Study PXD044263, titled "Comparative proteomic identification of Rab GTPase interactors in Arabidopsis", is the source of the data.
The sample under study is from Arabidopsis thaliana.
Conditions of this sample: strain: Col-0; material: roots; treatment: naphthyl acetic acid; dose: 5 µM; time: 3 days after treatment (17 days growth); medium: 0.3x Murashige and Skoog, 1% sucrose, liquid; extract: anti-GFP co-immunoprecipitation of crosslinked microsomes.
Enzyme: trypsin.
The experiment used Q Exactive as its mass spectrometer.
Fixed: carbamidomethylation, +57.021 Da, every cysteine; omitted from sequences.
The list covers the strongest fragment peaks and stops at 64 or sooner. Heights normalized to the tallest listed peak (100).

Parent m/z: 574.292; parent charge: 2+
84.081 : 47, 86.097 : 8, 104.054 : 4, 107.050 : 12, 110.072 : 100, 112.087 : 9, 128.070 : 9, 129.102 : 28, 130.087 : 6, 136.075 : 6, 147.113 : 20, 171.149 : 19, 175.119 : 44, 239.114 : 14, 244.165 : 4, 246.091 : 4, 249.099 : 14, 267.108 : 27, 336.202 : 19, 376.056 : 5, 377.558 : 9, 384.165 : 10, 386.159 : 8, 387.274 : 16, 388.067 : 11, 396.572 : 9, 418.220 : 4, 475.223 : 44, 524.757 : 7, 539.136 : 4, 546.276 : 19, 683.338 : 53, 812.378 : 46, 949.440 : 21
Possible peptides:
* VVHEHQGWR (secure, 99%)
Theoretical neutral mass: 1146.5683 Da
Intensity explained: 66%
Precursor neutral mass: 1146.569 Da
Order not shown by the fragments: G7-W8
Matched peaks: {"110.07": "H immonium", "112.09": "R-NH3 immonium", "171.15": "a2", "175.12": "y1", "239.11": "int. HE-CO", "249.10": "int. HE-H2O", "267.11": "int. HE", "336.20": "b3", "418.22": "y3", "475.22": "y7^2", "524.76": "y8^2", "546.28": "y4", "683.34": "y5", "812.38": "y6", "949.44": "y7"}